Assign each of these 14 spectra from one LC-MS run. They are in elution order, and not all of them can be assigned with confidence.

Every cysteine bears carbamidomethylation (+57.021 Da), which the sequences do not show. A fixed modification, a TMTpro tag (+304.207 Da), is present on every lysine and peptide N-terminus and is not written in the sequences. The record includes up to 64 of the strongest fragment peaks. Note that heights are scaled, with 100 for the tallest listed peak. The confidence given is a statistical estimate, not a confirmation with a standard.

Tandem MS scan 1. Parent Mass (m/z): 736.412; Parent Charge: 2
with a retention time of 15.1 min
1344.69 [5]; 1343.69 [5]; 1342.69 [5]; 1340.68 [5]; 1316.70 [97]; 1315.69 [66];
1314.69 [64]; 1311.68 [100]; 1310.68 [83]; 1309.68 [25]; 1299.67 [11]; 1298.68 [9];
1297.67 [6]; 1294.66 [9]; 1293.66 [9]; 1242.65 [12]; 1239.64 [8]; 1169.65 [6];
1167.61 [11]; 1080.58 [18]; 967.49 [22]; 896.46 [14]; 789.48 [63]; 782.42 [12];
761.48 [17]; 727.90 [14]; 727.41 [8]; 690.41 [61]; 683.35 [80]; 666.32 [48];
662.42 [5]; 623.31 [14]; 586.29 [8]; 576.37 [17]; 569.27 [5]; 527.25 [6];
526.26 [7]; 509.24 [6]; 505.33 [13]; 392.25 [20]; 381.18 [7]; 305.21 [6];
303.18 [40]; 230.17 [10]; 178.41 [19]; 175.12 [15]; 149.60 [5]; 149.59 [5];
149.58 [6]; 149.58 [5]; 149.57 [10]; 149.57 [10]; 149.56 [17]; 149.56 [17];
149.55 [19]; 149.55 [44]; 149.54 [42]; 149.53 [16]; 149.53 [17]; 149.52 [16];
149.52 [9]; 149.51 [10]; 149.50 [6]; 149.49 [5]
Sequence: SLANVPPGEQR
Confidence: 0.99
Could also be: none found
Precursor neutral mass: 1470.809 Da; Cleavage: one end was not made by the enzyme
Matched peaks:
m/z 175.12: y1+
m/z 303.18: y2+
m/z 305.21: intact tag
m/z 381.18: int. PPGE
m/z 392.25: b1+
m/z 505.33: b2+
m/z 509.24: int. PPGEQ
m/z 569.27: y5-NH3+
m/z 576.37: b3+
m/z 586.29: y5+
m/z 662.42: a4+
m/z 666.32: y6-NH3+
m/z 683.35: y6+
m/z 690.41: b4+
m/z 727.41: precursor-H2O++
m/z 727.90: precursor-NH3++
m/z 761.48: a5+
m/z 782.42: y7+
m/z 789.48: b5+
m/z 896.46: y8+
m/z 967.49: y9+
m/z 1080.58: y10+
m/z 1169.65: b9+

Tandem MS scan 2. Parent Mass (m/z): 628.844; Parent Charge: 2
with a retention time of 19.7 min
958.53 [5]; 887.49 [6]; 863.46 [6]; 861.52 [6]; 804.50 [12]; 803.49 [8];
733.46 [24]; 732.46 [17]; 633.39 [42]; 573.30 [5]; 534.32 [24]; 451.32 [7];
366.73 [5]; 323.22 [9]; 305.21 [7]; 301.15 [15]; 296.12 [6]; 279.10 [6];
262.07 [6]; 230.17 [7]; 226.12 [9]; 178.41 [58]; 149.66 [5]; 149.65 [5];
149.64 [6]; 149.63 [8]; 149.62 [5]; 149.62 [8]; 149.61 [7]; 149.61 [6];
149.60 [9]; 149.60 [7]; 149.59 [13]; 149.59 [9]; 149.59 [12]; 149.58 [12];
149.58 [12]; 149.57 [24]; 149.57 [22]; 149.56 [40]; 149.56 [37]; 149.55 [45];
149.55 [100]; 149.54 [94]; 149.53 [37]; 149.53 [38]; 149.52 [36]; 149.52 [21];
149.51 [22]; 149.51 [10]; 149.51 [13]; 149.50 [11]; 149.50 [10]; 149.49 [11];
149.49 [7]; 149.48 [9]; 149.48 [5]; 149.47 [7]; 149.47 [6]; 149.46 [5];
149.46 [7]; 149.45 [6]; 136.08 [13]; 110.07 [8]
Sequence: TQVVAGTNY
Confidence: 0.60
Could also be: none found
Precursor neutral mass: 1255.673 Da
Matched peaks:
m/z 136.08: imm Y
m/z 279.10: y2-NH3+
m/z 296.12: y2+
m/z 305.21: intact tag
m/z 534.32: b2+
m/z 633.39: b3+
m/z 732.46: b4+
m/z 803.49: b5+

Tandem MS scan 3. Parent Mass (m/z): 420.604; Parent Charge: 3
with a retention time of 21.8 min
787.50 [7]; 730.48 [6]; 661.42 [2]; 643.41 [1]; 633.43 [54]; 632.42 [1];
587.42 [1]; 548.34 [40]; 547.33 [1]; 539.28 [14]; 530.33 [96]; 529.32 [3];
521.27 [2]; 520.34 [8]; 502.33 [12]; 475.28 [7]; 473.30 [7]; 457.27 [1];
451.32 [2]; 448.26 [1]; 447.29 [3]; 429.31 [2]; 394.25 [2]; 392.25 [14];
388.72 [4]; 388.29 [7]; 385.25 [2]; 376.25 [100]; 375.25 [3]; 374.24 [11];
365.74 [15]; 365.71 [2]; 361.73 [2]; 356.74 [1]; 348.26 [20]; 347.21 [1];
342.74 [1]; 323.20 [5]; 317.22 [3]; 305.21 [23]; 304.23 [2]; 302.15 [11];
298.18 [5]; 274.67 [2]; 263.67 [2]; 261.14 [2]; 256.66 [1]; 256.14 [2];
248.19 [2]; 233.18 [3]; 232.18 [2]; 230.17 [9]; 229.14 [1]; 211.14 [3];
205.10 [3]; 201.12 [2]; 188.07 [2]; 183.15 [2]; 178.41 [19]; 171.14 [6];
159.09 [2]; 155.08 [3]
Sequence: APGPLS(-h2o)K
Confidence: 0.90
Could also be: none found
Precursor neutral mass: 1258.790 Da
Matched peaks:
m/z 155.08: int. PG
m/z 183.15: int. PL-CO
m/z 211.14: int. PL
m/z 305.21: intact tag
m/z 317.22: y3++
m/z 348.26: a1+
m/z 356.74: y4-H2O++
m/z 365.74: y4++
m/z 376.25: b1+
m/z 385.25: y5-H2O++
m/z 394.25: y5++
m/z 451.32: y1+
m/z 473.30: b2+
m/z 502.33: a3+
m/z 520.34: y2+
m/z 530.33: b3+
m/z 633.43: y3+
m/z 730.48: y4+
m/z 787.50: y5+

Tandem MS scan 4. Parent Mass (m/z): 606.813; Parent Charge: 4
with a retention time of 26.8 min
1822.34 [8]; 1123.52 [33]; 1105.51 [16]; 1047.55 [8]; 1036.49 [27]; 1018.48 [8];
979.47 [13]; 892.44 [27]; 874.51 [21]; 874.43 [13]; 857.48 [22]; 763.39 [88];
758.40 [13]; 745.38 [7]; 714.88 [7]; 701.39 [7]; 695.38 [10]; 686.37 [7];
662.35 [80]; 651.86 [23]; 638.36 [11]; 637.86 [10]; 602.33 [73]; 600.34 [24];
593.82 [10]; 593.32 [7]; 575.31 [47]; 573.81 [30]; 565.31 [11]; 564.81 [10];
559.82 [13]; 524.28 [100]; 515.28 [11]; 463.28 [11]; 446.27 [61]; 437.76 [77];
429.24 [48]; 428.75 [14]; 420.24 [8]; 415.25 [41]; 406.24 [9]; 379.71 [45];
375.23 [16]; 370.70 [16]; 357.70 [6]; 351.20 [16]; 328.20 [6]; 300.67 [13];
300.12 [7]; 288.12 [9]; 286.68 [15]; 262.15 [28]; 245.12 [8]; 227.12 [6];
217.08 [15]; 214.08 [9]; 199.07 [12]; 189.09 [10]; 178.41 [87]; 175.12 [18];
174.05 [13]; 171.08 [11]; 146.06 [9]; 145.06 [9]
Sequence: GTHTGVWVGVSGSETSEALSR as its M+3 isotope
Confidence: 0.90
Could also be: none found
Precursor neutral mass: 2423.223 Da (M+3 peak)
Matched peaks:
m/z 145.06: int. SG
m/z 171.08: int. TS-H2O
m/z 175.12: y1+
m/z 189.09: int. TS
m/z 199.07: int. SE-H2O
m/z 217.08: int. SE
m/z 245.12: y2-NH3+
m/z 262.15: y2+
m/z 288.12: int. SEA
m/z 300.67: b3++
m/z 351.20: b4++
m/z 370.70: b5-H2O++
m/z 375.23: y3+
m/z 379.71: b5++
m/z 420.24: b6-H2O++
m/z 429.24: b6++
m/z 446.27: y4+
m/z 463.28: b2+
m/z 575.31: y5+
m/z 600.34: b3+
m/z 662.35: y6+
m/z 701.39: b4+
m/z 745.38: y7-H2O+
m/z 763.39: y7+
m/z 857.48: b6+
m/z 874.43: y8-H2O+
m/z 892.44: y8+
m/z 979.47: y9+
m/z 1018.48: y10-H2O+
m/z 1036.49: y10+
m/z 1105.51: y11-H2O+
m/z 1123.52: y11+

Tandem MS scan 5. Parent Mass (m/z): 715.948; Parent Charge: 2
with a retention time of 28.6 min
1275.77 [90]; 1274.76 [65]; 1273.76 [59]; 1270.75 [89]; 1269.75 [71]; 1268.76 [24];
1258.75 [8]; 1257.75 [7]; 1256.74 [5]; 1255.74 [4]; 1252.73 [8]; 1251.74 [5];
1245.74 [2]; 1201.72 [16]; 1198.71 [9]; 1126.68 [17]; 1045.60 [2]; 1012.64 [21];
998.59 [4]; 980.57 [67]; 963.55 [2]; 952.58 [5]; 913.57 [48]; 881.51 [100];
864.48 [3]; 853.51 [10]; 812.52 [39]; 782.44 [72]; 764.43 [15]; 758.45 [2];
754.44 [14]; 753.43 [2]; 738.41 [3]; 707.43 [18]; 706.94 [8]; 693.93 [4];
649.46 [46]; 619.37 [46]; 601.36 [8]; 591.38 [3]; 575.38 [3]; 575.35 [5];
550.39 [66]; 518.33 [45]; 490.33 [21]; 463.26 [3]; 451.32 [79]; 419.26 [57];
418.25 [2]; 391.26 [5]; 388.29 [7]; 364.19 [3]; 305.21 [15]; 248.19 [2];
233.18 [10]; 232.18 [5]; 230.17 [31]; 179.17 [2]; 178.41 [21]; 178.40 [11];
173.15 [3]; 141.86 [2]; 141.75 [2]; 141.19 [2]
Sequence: NVTYVVK
Confidence: 0.99
Could also be: none found
Precursor neutral mass: 1429.881 Da; Cleavage: one end was not made by the enzyme
Matched peaks:
m/z 305.21: intact tag
m/z 364.19: int. VTY
m/z 391.26: a1+
m/z 419.26: b1+
m/z 451.32: y1+
m/z 463.26: int. VTYV
m/z 490.33: a2+
m/z 518.33: b2+
m/z 550.39: y2+
m/z 591.38: a3+
m/z 601.36: b3-H2O+
m/z 619.37: b3+
m/z 649.46: y3+
m/z 706.94: precursor-H2O++
m/z 707.43: precursor-NH3++
m/z 754.44: a4+
m/z 764.43: b4-H2O+
m/z 782.44: b4+
m/z 812.52: y4+
m/z 853.51: a5+
m/z 864.48: b5-NH3+
m/z 881.51: b5+
m/z 913.57: y5+
m/z 952.58: a6+
m/z 963.55: b6-NH3+
m/z 980.57: b6+
m/z 1012.64: y6+

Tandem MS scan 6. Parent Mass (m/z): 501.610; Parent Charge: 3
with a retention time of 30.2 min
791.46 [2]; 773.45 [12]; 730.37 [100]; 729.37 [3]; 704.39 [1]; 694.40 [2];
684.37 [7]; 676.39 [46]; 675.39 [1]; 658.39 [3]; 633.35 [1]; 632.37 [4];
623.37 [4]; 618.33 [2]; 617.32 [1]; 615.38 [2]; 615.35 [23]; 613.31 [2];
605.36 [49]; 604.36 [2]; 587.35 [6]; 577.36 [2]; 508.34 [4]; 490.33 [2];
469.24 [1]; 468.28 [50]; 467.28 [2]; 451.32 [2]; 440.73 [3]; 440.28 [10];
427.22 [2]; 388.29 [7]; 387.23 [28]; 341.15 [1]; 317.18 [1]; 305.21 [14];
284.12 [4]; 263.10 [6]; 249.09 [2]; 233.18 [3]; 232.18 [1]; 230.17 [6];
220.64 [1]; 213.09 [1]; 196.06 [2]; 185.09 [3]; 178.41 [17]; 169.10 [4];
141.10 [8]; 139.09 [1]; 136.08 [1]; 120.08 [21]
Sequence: YFDPAN(-nh3)GK
Confidence: 0.75
Could also be: none found
Precursor neutral mass: 1501.808 Da
Matched peaks:
m/z 120.08: imm F
m/z 136.08: imm Y
m/z 141.10: int. PA-CO
m/z 169.10: int. PA
m/z 185.09: int. DP-CO
m/z 213.09: int. DP
m/z 263.10: int. FD
m/z 284.12: int. DPA
m/z 305.21: intact tag
m/z 387.23: y5++
m/z 440.28: a1+
m/z 451.32: y1+
m/z 468.28: b1+
m/z 490.33: y2-H2O+
m/z 508.34: y2+
m/z 587.35: a2+
m/z 605.36: y3+
m/z 615.35: b2+
m/z 658.39: y4-H2O+
m/z 676.39: y4+
m/z 730.37: b3+
m/z 773.45: y5+

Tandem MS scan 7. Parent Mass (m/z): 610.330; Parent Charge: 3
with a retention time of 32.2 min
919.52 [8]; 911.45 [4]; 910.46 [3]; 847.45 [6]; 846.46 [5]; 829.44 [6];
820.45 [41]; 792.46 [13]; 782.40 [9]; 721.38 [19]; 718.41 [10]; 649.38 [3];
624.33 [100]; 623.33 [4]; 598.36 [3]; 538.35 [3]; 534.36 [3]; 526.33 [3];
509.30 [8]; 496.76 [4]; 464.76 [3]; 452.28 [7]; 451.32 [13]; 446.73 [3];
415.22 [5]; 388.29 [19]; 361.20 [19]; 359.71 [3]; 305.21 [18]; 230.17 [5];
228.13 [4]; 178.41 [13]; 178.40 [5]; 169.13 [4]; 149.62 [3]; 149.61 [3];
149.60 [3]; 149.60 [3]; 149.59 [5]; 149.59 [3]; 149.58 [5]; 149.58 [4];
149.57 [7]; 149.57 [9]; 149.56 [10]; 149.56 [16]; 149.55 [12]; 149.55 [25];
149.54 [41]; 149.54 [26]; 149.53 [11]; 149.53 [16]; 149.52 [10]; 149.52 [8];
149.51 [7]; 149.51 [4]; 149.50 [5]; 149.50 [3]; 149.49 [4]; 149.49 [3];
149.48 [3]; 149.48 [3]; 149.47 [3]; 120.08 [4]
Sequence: FGDPVVQSD(-h2o)M(ox)K
Confidence: 0.55
Could also be: FGDPVVQS(-h2o)DM(ox)K (prob. 0.35)
Same sequence; the site is what is uncertain.
Precursor neutral mass: 1827.968 Da
Matched peaks, assuming the first:
m/z 120.08: imm F
m/z 305.21: intact tag
m/z 446.73: y5-H2O++
m/z 451.32: y1+
m/z 452.28: b1+
m/z 496.76: y6-NH3++
m/z 509.30: b2+
m/z 534.36: y2-CH4SO+
m/z 598.36: y2+
m/z 624.33: b3+
m/z 718.41: y4-CH4SO+
m/z 721.38: b4+
m/z 782.40: y4+
m/z 792.46: a5+
m/z 820.45: b5+
m/z 846.46: y5-CH4SO+
m/z 910.46: y5+
m/z 919.52: b6+

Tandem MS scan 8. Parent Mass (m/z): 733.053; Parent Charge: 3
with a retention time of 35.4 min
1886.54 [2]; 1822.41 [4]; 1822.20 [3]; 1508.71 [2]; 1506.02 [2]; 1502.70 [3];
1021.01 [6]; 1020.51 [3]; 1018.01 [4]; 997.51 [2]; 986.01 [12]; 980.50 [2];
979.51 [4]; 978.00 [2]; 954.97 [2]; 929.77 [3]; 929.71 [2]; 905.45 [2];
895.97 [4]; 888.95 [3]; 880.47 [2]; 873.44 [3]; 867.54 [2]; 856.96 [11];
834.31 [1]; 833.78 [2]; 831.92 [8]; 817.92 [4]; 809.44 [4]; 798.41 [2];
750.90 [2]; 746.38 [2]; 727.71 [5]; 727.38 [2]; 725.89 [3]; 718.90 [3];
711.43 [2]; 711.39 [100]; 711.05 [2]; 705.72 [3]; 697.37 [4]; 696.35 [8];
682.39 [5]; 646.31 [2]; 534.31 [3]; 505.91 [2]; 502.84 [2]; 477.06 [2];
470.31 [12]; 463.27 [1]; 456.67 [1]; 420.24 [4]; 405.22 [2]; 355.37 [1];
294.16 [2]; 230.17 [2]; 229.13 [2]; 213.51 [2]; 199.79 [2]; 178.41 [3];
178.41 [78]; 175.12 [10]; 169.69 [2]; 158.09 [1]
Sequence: DFELASAQQRPDM(ox)VLR as its M+1 isotope
Confidence: 0.90
Could also be: none found
Precursor neutral mass: 2196.137 Da (M+1 peak)
Matched peaks:
m/z 158.09: y1-NH3+
m/z 175.12: y1+
m/z 420.24: b1+
m/z 470.31: y4-CH4SO+
m/z 534.31: y4+
m/z 682.39: y6-CH4SO+
m/z 696.35: b3+
m/z 711.39: precursor-CH4SO+++
m/z 718.90: y13-CH4SO++
m/z 725.89: b10++
m/z 746.38: y6+
m/z 750.90: y13++
m/z 809.44: b4+
m/z 831.92: b12++
m/z 856.96: y15-CH4SO++
m/z 880.47: b5+
m/z 888.95: y15++
m/z 905.45: b13++
m/z 954.97: b14++

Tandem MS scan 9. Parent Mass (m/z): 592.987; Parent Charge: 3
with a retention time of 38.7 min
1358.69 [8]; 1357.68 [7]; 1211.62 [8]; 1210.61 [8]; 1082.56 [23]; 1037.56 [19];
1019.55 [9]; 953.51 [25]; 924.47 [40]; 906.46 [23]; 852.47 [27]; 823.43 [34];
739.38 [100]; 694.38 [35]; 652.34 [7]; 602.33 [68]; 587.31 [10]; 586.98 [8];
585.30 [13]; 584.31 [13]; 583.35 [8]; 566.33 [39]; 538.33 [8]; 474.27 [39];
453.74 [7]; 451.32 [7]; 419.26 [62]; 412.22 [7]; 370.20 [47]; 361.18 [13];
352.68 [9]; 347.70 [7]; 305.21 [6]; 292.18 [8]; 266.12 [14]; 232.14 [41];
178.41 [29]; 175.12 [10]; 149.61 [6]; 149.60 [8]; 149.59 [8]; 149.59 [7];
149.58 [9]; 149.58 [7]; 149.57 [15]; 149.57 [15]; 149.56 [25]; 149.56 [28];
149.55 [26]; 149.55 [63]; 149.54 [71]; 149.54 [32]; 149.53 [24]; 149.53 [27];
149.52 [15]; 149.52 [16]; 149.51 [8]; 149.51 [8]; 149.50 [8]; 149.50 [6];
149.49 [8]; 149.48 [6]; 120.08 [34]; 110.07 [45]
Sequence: NFQETIHQLEGR as its M+1 isotope
Confidence: 0.99
Could also be: none found
Precursor neutral mass: 1775.939 Da (M+1 peak)
Matched peaks:
m/z 110.07: imm H
m/z 120.08: imm F
m/z 175.12: y1+
m/z 232.14: y2+
m/z 266.12: int. HQ
m/z 305.21: intact tag
m/z 361.18: y3+
m/z 370.20: y6++
m/z 419.26: b1+
m/z 474.27: y4+
m/z 538.33: a2+
m/z 566.33: b2+
m/z 584.31: y5-H2O+
m/z 585.30: y5-NH3+
m/z 586.98: precursor-NH3+++
m/z 587.31: precursor-NH3+++ M+1
m/z 602.33: y5+
m/z 694.38: b3+
m/z 739.38: y6+
m/z 823.43: b4+
m/z 852.47: y7+
m/z 906.46: b5-H2O+
m/z 924.47: b5+
m/z 953.51: y8+
m/z 1019.55: b6-H2O+
m/z 1037.56: b6+
m/z 1082.56: y9+
m/z 1210.61: y10+
m/z 1211.62: y10+ M+1
m/z 1357.68: y11+
m/z 1358.69: y11+ M+1

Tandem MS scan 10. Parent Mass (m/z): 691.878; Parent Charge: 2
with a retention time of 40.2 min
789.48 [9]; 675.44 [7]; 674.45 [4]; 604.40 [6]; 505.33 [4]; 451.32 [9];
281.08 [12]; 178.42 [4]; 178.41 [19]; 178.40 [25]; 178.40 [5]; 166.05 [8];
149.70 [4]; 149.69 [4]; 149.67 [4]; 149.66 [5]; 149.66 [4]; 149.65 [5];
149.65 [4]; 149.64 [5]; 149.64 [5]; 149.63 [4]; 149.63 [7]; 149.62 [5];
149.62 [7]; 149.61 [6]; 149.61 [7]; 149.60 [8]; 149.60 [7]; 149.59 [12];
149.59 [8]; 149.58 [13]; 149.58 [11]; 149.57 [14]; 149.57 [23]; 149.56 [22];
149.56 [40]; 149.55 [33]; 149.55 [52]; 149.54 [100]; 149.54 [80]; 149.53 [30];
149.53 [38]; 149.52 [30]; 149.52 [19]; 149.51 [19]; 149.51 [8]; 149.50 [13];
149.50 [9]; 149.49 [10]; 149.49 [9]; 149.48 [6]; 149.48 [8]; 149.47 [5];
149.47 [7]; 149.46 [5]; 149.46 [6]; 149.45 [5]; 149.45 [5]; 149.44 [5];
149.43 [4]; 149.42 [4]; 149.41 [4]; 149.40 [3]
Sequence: unidentified
Precursor neutral mass: 1381.741 Da

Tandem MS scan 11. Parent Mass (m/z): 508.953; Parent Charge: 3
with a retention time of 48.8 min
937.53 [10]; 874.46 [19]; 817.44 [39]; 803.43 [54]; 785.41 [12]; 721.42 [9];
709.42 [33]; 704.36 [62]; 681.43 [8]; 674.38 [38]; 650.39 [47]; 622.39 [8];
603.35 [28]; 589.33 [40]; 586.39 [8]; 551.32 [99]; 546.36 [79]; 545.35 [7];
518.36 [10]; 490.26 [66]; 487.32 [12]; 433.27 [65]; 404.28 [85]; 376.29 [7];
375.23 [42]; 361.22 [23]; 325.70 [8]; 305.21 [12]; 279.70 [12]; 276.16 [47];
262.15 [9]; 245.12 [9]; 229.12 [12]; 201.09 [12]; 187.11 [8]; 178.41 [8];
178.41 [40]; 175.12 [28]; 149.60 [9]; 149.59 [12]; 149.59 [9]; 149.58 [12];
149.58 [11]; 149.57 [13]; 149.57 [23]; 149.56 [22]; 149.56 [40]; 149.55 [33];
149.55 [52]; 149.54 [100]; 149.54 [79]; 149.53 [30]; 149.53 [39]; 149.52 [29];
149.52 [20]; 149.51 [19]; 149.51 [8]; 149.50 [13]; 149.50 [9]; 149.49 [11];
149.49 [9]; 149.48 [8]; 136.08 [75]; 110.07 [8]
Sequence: VM(ox)VAEALDISR as its M+1 isotope
Confidence: 0.99
Could also be: none found
Precursor neutral mass: 1523.837 Da (M+1 peak)
Matched peaks:
m/z 175.12: y1+
m/z 245.12: y2-NH3+
m/z 262.15: y2+
m/z 305.21: intact tag
m/z 375.23: y3+
m/z 376.29: a1+
m/z 404.28: b1+
m/z 487.32: b2-CH4SO+
m/z 490.26: y4+
m/z 551.32: b2+
m/z 586.39: b3-CH4SO+
m/z 603.35: y5+
m/z 622.39: a3+
m/z 650.39: b3+
m/z 674.38: y6+
m/z 721.42: b4+
m/z 785.41: y7-H2O+
m/z 803.43: y7+
m/z 874.46: y8+

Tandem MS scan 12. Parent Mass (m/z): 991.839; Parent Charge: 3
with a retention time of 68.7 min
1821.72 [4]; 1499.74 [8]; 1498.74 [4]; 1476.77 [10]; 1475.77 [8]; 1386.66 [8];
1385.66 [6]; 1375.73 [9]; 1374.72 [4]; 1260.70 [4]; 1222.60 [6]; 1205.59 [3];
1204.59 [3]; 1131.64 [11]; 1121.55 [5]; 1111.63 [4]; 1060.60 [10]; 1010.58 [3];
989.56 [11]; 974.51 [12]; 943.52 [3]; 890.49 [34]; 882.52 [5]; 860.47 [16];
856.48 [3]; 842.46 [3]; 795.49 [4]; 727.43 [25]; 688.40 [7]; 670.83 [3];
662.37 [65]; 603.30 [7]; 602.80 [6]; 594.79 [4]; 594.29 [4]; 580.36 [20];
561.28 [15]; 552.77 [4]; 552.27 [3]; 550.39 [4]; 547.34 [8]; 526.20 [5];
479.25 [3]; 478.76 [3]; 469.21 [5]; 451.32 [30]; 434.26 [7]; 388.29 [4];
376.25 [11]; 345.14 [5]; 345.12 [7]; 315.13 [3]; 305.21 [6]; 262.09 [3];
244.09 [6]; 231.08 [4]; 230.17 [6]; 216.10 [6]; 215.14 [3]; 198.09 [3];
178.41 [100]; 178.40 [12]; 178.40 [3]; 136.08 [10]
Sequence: ELDPTNM(ox)TYITNQ(deam)AAVYFEK
Confidence: 0.50
Could also be: ELDPTNM(ox)TYITN(deam)QAAVYFEK (prob. 0.50)
Same sequence; the site is what is uncertain.
Precursor neutral mass: 2972.495 Da
Matched peaks, assuming the first:
m/z 136.08: imm Y
m/z 198.09: int. TN-H2O
m/z 215.14: int. IT
m/z 216.10: int. TN
m/z 244.09: int. NQ(deam)
m/z 262.09: int. NM(ox)
m/z 305.21: intact tag
m/z 315.13: int. NQ(deam)A
m/z 345.14: int. TNQ(deam)
m/z 434.26: b1+
m/z 451.32: y1+
m/z 526.20: int. NM(ox)TY
m/z 547.34: b2+
m/z 580.36: y2+
m/z 662.37: b3+
m/z 727.43: y3+
m/z 842.46: b5-H2O+
m/z 860.47: b5+
m/z 890.49: y4+
m/z 974.51: b6+
m/z 989.56: y5+
m/z 1060.60: y6+
m/z 1121.55: b7+
m/z 1131.64: y7+
m/z 1204.59: b8-H2O+
m/z 1205.59: b8-H2O+ M+1
m/z 1222.60: b8+
m/z 1374.72: y9+
m/z 1385.66: b9+
m/z 1386.66: b9+ M+1
m/z 1475.77: y10+
m/z 1476.77: y10+ M+1
m/z 1498.74: b10+

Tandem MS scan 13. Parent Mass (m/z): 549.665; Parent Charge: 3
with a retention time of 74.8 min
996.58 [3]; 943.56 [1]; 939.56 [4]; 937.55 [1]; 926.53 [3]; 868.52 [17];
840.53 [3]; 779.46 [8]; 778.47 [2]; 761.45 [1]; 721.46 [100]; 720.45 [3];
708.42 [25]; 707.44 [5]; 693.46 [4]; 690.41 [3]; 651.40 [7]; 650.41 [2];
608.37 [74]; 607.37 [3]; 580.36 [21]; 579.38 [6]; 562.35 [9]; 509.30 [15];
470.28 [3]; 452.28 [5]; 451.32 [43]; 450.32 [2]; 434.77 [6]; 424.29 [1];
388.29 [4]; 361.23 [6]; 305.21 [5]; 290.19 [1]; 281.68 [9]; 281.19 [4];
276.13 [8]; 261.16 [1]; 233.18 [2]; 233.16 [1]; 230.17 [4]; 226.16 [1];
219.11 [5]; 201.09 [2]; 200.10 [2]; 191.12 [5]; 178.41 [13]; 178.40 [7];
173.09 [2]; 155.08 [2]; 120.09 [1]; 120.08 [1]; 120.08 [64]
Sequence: FGVIFAGAQ(deam)K
Confidence: 0.95
Could also be: none found
Precursor neutral mass: 1645.973 Da
Matched peaks:
m/z 120.08: imm F
m/z 173.09: int. AQ(deam)-CO
m/z 191.12: int. FA-CO
m/z 200.10: int. AGA
m/z 201.09: int. AQ(deam)
m/z 219.11: int. FA
m/z 226.16: y1++
m/z 233.16: int. IF-CO
m/z 261.16: int. IF
m/z 276.13: int. FAG
m/z 305.21: intact tag
m/z 424.29: a1+
m/z 451.32: y1+
m/z 452.28: b1+
m/z 509.30: b2+
m/z 562.35: y2-H2O+
m/z 580.36: y2+
m/z 608.37: b3+
m/z 651.40: y3+
m/z 690.41: y4-H2O+
m/z 693.46: a4+
m/z 708.42: y4+
m/z 721.46: b4+
m/z 779.46: y5+
m/z 840.53: a5+
m/z 868.52: b5+
m/z 926.53: y6+
m/z 939.56: b6+
m/z 996.58: b7+

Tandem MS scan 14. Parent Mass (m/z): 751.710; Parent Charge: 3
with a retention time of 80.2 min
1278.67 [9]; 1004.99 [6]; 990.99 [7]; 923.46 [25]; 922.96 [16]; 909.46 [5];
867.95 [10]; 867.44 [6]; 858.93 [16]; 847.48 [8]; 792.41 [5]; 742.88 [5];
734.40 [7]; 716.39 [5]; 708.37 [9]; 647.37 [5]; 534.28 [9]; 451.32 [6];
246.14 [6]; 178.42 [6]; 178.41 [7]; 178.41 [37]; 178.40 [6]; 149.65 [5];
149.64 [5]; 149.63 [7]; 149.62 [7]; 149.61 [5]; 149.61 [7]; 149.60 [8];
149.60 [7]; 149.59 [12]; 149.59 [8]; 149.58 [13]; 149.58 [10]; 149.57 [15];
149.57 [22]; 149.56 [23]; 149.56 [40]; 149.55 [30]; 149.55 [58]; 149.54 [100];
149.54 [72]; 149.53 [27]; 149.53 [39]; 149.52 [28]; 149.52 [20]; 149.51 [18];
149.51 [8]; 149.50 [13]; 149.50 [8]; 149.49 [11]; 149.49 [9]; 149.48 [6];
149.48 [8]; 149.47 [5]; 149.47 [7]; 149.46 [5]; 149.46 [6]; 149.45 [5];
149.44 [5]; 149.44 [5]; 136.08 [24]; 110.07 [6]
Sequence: NDLSICGTLHSVDQYLN
Confidence: 0.90
Could also be: none found
Precursor neutral mass: 2252.108 Da; Cleavage: one end was not made by the enzyme
Matched peaks:
m/z 110.07: imm H
m/z 136.08: imm Y
m/z 246.14: y2+
m/z 534.28: b2+
m/z 647.37: b3+
m/z 708.37: b10++
m/z 716.39: b4-H2O+
m/z 734.40: b4+
m/z 742.88: b11-H2O++
m/z 792.41: b12-H2O++
m/z 847.48: b5+
m/z 858.93: b13++
m/z 922.96: b14++
m/z 923.46: b14++ M+1
m/z 1278.67: b9+

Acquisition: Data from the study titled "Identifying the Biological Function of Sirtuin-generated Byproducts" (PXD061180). Organism(s): Homo sapiens. The study asks whether O-acetyl-ADP-ribose, a byproduct of sirtuin deacetylation, and related metabolites bind proteins. HCT116 cell lysates were treated with water or each metabolite, heated over a temperature gradient, and the soluble proteome was quantified in one TMTpro multiplex using a proteome integral solubility (PISA) assay. The runs are basic reversed-phase fractions of that single multiplex. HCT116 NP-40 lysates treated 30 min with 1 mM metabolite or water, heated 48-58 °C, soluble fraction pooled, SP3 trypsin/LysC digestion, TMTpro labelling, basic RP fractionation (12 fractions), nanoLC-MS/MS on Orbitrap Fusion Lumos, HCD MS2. Sample details: strain: HCT116; material: cell lysate; extract: soluble fraction after 48-58 °C heat gradient; multiplexed treatments: water control, O-acetyl-ADP-ribose, ADP-ribose, nicotinamide, NAD, AMP (1 mM each). Protease: trypsin. The fragmentation method was HCD, and the measurements were made on Orbitrap Fusion Lumos.